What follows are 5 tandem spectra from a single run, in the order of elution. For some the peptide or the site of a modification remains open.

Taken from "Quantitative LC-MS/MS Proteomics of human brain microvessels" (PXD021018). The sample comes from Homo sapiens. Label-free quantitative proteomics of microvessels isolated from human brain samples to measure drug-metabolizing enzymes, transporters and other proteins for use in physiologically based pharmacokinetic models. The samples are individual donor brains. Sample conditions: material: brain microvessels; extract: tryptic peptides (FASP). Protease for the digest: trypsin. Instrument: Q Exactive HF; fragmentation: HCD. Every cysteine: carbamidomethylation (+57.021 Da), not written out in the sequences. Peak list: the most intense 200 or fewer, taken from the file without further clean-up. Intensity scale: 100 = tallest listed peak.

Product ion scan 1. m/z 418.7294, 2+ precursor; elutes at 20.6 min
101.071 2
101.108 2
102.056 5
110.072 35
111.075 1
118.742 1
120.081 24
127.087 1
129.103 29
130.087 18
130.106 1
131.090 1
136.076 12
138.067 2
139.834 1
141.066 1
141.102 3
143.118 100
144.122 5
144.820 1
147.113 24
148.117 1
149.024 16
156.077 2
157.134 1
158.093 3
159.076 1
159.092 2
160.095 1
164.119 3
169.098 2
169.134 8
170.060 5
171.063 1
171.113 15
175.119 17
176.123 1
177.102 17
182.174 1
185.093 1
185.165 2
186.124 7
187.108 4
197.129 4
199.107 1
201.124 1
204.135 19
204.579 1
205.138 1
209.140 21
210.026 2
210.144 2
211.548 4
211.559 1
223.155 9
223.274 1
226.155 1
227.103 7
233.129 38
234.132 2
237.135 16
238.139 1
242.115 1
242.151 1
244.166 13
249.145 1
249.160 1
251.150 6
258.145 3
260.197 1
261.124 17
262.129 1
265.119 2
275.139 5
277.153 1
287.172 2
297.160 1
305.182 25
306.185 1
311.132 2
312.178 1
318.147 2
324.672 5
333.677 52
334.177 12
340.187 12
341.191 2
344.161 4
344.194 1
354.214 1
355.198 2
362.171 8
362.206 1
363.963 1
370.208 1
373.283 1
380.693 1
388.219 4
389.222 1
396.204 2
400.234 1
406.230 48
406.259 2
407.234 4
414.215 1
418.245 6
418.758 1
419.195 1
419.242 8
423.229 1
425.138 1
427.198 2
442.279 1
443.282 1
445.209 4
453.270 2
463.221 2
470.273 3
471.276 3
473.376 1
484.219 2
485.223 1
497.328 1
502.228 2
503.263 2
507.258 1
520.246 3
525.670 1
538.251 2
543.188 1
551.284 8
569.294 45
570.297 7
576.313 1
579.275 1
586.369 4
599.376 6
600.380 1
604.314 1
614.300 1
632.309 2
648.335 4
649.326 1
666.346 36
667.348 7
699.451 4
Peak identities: y1+ = 147.113; y2+ = 204.135; y3+ = 305.182; y4+ = 406.230; y5+ = 569.294; y6+ = 666.346; y6++ = 333.677; b2+ = 171.113; y1-H2O+ = 129.103; y1-NH3+ = 130.087; y2-H2O+ = 186.124; y2-NH3+ = 187.108; y3-H2O+ = 287.172; y4-H2O+ = 388.219; y5-H2O+ = 551.284; y6-H2O+ = 648.335; y6-NH3+ = 649.326; y6-H2O++ = 324.672; a2+ = 143.118; TG-H2O internal = 141.066; TG internal = 159.076; PY-CO internal = 233.129; PY internal = 261.124; YT internal = 265.119; PYT-H2O internal = 344.161; PYT internal = 362.171; PYTT internal = 463.221; K immonium = 101.108; Y immonium = 136.076; y1-H2O+ iso1 = 130.106; y1-NH3+ iso1 = 131.090; a2+ iso1 = 144.122; y1+ iso1 = 148.117; y2+ iso1 = 205.138; PY-CO internal iso1 = 234.132; PY internal iso1 = 262.129; y3+ iso1 = 306.185; y6++ iso1 = 334.177; y4-H2O+ iso1 = 389.222; y4+ iso1 = 407.234; y5+ iso1 = 570.297; y6+ iso1 = 667.348
Candidate: GLPYTTGK 99%

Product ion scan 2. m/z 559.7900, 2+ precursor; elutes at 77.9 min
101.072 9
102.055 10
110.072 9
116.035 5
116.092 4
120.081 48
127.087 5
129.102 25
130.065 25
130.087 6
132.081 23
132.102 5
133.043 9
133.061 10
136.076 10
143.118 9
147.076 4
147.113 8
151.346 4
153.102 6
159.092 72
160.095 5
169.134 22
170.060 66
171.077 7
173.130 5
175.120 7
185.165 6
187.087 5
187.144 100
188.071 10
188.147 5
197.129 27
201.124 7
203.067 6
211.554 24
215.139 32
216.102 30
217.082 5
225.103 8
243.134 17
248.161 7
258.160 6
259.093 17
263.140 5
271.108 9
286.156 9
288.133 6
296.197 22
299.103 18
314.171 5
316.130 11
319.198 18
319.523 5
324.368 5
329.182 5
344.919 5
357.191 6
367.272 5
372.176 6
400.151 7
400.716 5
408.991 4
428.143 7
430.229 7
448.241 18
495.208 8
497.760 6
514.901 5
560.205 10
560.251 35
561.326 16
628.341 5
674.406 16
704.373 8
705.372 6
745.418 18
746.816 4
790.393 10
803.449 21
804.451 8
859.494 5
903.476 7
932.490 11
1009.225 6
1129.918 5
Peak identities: y1+ = 147.113; y2+ = 248.161; y3+ = 319.198; y4+ = 448.241; y6+ = 674.406; y7+ = 803.449; y8+ = 932.490; b2+ = 316.130; y1-H2O+ = 129.102; y1-NH3+ = 130.087; y4-H2O+ = 430.229; a2+ = 288.133; E immonium = 102.055; W immonium = 159.092; W immonium iso1 = 160.095; y7+ iso1 = 804.451
Candidate: WEELLEATK 98%

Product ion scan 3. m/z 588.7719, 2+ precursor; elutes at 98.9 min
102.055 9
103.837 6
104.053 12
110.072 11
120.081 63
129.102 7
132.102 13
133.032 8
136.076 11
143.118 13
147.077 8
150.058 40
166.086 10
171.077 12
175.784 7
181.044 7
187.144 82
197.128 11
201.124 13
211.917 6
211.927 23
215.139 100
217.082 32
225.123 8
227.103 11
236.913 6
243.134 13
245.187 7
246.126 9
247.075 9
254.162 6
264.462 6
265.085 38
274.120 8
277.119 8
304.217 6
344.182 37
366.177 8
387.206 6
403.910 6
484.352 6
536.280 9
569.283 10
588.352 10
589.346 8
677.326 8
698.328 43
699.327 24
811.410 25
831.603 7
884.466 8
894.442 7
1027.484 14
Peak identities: y1+ = 150.058; y2+ = 265.085; b2+ = 254.162; b4+ = 569.283; b5+ = 698.328; b6+ = 811.410; b8+ = 1027.484; y2-H2O+ = 247.075; b3-NH3+ = 366.177; b7-H2O+ = 894.442; ELT internal = 344.182; E immonium = 102.055; M immonium = 104.053; b5+ iso1 = 699.327
Candidate: RPEWELTDM 99%

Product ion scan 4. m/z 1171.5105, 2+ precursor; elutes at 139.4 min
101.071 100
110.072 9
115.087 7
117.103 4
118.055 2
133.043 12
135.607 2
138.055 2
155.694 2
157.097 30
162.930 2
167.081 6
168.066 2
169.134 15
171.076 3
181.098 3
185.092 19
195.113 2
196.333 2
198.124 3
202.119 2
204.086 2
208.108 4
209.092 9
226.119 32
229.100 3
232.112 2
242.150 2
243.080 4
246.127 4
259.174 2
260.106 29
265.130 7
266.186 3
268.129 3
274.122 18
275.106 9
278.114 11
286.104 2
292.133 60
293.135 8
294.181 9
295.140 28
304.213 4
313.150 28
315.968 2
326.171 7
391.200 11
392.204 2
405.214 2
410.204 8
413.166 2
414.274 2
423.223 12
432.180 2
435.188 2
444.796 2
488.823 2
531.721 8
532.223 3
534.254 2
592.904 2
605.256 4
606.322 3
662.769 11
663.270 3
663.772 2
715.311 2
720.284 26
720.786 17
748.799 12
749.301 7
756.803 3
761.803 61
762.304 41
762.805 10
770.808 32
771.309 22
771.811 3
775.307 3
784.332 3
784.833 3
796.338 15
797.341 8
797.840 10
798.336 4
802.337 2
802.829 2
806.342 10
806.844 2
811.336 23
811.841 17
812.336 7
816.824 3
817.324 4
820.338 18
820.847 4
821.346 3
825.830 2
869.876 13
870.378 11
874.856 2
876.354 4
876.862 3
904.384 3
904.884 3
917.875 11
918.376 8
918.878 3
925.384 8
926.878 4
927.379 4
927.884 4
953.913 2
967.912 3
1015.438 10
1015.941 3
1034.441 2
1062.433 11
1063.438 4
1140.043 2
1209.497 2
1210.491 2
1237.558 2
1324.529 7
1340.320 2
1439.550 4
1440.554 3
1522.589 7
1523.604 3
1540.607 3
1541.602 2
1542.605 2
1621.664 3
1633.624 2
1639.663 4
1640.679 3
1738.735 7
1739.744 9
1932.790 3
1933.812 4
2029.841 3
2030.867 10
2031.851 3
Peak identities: y2+ = 292.133; y3+ = 391.200; y17++ = 1015.438; b2+ = 185.092; b3+ = 313.150; b4+ = 410.204; b6+ = 606.322; b15++ = 876.354; b16++ = 926.878; y2-H2O+ = 274.122; b2-H2O+ = 167.081; b3-H2O+ = 295.140; b16-H2O++ = 917.875; a2+ = 157.097; PPV internal = 294.181; PVE internal = 326.171; PPVE internal = 423.223; Q immonium = 101.071; H immonium = 110.072; C(cam) immonium = 133.043; y2+ iso1 = 293.135; y3+ iso1 = 392.204; b15++ iso1 = 876.862; b16-H2O++ iso1 = 918.376; b16-H2O++ iso2 = 918.878; b16++ iso1 = 927.379; b16++ iso2 = 927.884; y17++ iso1 = 1015.941
Candidate: SPQPPVEEEDEHFDDTVVCL 90%

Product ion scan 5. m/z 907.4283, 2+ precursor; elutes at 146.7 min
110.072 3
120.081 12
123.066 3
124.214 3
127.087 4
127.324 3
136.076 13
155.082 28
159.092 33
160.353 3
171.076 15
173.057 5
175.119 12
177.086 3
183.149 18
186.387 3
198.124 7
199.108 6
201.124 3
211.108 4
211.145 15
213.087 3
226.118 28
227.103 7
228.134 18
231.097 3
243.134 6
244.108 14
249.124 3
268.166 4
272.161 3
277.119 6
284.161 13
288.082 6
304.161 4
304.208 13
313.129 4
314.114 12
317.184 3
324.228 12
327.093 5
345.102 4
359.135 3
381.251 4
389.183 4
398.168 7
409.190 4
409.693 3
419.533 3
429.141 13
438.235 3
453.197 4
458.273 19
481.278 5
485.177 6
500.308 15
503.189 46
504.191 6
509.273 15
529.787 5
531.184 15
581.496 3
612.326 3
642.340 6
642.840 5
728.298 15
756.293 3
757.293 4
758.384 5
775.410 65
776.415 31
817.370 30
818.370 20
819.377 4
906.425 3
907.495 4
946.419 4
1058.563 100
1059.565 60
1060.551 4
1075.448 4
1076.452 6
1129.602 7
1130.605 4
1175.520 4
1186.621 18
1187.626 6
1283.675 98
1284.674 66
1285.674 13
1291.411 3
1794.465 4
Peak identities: y1+ = 175.119; y4+ = 458.273; y7+ = 775.410; y10+ = 1058.563; y10++ = 529.787; y11+ = 1129.602; y12+ = 1186.621; y13+ = 1283.675; y13++ = 642.340; b2+ = 173.057; b3+ = 288.082; b4+ = 345.102; b5+ = 531.184; b8+ = 756.293; y7-NH3+ = 758.384; b4-H2O+ = 327.093; a5+ = 503.189; a8+ = 728.298; PG-CO internal = 127.087; PG internal = 155.082; P[Oxidation]G internal = 171.076; PGA internal = 226.118; GW internal = 244.108; P[Oxidation]GL internal = 284.161; DGW internal = 359.135; PGAP[Oxidation]GL internal = 509.273; F immonium = 120.081; W immonium = 159.092; a5+ iso1 = 504.191; y13++ iso1 = 642.840; y7+ iso1 = 776.415; y10+ iso1 = 1059.565; y11+ iso1 = 1130.605; y12+ iso1 = 1187.626; y13+ iso1 = 1284.674; y13+ iso2 = 1285.674
Candidate: GDDGWPGAP[Oxidation]GLP[Oxidation]GFP[Oxidation]GLR 70%; or other 30%